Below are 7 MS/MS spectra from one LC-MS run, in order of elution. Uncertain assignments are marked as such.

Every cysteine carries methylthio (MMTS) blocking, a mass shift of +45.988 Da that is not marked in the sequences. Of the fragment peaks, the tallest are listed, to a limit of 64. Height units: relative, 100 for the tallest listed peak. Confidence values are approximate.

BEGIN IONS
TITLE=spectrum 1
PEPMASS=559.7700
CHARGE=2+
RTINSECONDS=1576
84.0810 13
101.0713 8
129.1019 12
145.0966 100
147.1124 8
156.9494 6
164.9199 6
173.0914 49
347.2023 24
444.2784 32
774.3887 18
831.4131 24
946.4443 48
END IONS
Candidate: TADGN(deam)NTPVTK - low; TADGNN(deam)TPVTK - low
Labelled peaks for the first candidate: a2 145.10, b2 173.09, y9 946.44, y4 444.28, y8 831.41, y7 774.39, imm. K-17 84.08, y1-18 129.10, y1 147.11

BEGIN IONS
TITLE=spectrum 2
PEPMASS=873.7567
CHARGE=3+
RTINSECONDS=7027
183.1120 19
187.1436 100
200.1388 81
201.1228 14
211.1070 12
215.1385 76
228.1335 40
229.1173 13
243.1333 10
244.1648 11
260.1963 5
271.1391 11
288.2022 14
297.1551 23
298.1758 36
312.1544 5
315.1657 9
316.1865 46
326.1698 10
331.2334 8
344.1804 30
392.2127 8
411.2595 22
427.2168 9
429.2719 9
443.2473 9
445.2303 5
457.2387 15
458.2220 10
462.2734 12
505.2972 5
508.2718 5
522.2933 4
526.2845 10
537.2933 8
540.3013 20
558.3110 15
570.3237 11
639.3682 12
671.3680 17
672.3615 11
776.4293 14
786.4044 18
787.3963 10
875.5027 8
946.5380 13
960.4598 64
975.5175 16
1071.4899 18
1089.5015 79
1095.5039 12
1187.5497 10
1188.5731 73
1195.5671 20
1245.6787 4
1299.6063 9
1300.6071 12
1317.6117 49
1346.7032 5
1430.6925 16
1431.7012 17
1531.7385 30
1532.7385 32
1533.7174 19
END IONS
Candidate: NLSIDEQQREDNNDAVNSIMALK picked at isotope +2 - fairly high
Share of listed intensity explained: 21% | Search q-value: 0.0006
Labelled peaks: a2 200.14, b2 228.13, b3-18 297.16, y21^2 1195.57, y14 1533.72, y7 776.43, y9 946.54, y19^2 1095.50, b2-17 211.11, y4 462.27, b3 315.17, y3 331.23, y8 875.50, y2 260.20

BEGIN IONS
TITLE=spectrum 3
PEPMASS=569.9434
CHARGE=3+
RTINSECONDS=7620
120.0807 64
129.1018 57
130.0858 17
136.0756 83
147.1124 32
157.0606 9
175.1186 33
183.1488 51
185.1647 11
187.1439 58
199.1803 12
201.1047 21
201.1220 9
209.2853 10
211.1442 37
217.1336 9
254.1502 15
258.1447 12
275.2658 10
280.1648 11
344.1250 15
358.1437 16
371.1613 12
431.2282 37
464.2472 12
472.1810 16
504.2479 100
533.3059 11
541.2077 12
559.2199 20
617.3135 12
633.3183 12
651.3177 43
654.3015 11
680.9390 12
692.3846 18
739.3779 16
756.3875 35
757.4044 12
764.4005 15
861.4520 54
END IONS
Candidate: PMDQSISSPLFPMEK picked at isotope +1 - high
Share of listed intensity explained: 62% | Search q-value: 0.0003
Labelled peaks: y4 504.25, imm. F 120.08, y1-18 129.10, y7 861.45, internal PL-28 183.15, y5 651.32, y7^2 431.23, internal PL 211.14, y1 147.11, a2 201.10, b5 559.22, y1-17 130.09, b4 472.18, internal PME 358.14, y6 764.40, b3 344.13, y5-18 633.32, y2-18 258.14, b5-18 541.21, b6-18 654.30, internal SI 201.12

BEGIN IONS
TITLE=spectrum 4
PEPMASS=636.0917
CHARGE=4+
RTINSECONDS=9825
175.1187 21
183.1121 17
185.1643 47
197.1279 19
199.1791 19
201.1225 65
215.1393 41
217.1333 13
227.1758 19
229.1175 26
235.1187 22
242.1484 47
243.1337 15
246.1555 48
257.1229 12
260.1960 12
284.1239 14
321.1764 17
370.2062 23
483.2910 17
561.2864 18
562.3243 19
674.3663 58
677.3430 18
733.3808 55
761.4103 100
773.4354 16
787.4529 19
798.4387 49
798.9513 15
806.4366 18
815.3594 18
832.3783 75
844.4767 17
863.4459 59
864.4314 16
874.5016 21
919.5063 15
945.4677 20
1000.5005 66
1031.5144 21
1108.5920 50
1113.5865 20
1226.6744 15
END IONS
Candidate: MKESVQEIIQQLIHSVDLQSSK picked at isotope +1 - fairly high
Share of listed intensity explained: 37% | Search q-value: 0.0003
Labelled peaks: b7 832.38, y9 1000.50, y8 863.45, y13-17^2 733.38, y14^2 798.44, internal IQQ 370.21, y10 1113.59, b8 945.47, y5 562.32, b7-17 815.36, y6 677.34, internal IIQQ 483.29, y3 321.18, y16^2 919.51, y11 1226.67

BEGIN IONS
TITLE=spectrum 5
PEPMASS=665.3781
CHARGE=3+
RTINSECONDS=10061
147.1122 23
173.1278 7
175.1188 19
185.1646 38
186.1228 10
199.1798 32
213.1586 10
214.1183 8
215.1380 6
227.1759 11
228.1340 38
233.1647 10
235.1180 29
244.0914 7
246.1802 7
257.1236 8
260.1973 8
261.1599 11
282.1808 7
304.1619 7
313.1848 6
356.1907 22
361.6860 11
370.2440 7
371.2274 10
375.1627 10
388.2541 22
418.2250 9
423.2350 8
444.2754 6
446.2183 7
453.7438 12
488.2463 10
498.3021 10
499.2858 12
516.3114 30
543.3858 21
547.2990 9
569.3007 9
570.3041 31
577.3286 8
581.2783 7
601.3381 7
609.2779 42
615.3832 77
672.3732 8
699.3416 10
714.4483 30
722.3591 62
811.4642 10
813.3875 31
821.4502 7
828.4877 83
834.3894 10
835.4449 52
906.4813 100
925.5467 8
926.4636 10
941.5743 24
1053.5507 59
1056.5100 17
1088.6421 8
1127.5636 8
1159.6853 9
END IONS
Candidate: PHPNYILAFLNVVQQLK - high
Share of listed intensity explained: 75% | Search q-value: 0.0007
Labelled peaks: b8 906.48, y7 828.49, y5 615.38, b6 722.36, b9 1053.55, b7 835.44, b5 609.28, internal LN 228.13, internal IL-28 199.18, y4 516.31, y6 714.45, b2 235.12, y8 941.57, y1 147.11, internal VQQ 356.19, y3 388.25, y4-17 499.29, b8^2 453.74, internal IL 227.18, internal FL 261.16, b6^2 361.69, internal NV-28 186.12, y3-17 371.23, internal PNY 375.16, y4-18 498.30, y7-17 811.46, internal FL-28 233.16, internal PNYI 488.25, y10 1159.69, b7^2 418.23, internal QQ 257.12, internal NV 214.12, y9 1088.64, y2 260.20, internal PNYILA 672.37, y3-18 370.24, b4 446.22, a5 581.28, internal NVV 313.18

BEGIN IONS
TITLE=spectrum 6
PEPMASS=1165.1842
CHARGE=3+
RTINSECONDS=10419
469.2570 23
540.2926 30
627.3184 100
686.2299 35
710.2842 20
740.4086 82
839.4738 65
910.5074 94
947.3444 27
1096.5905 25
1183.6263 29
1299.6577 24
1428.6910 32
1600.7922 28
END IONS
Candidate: YYDEDPYGFEDESAPITAEDSWAVISAFFR picked at isotope +3 - fairly high
Share of listed intensity explained: 79% | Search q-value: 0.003
Labelled peaks: y5 627.32, y8 910.51, y6 740.41, y7 839.47, b5 686.23, y4 540.29, y10 1183.63, y9 1096.59, y3 469.26

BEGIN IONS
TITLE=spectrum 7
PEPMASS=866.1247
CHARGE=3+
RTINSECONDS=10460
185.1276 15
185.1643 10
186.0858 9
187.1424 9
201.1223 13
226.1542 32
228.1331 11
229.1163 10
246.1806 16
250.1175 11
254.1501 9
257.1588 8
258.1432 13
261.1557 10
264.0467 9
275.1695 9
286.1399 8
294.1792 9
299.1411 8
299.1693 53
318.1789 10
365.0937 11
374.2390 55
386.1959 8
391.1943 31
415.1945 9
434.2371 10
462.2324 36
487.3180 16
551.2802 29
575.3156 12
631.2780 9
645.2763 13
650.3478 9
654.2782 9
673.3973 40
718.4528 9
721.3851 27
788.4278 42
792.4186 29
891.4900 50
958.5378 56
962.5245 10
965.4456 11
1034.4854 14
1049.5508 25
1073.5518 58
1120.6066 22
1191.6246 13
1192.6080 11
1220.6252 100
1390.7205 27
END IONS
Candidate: AINYLFVNAAQGIFDGIDWIGAVK picked at isotope +1 - fairly high
Share of listed intensity explained: 59% | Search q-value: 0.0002
Labelled peaks: y11 1220.63, y10 1073.55, y9 958.54, y4 374.24, b3 299.17, y7 788.43, y6 673.40, b4 462.23, internal INY 391.19, y13 1390.72, y2 246.18, y5 487.32, b2 185.13, internal ID-28 201.12, b5 575.32, internal IN 228.13, internal GIF 318.18, a4 434.24, internal ID 229.12, internal IDW 415.19, internal NA 186.09, internal DGI 286.14

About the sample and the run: The sample was taken from Saccharomyces cerevisiae. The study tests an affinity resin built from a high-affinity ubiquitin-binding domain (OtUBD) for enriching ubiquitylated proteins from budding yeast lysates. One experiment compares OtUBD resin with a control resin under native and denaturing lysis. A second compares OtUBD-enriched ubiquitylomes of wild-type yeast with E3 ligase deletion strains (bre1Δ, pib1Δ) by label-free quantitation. Recorded for this sample: material: whole cell lysate, affinity pulldown eluate; medium: YPD; time: mid-exponential phase. The proteins had been digested by trypsin. Note that the instrument was Q Exactive.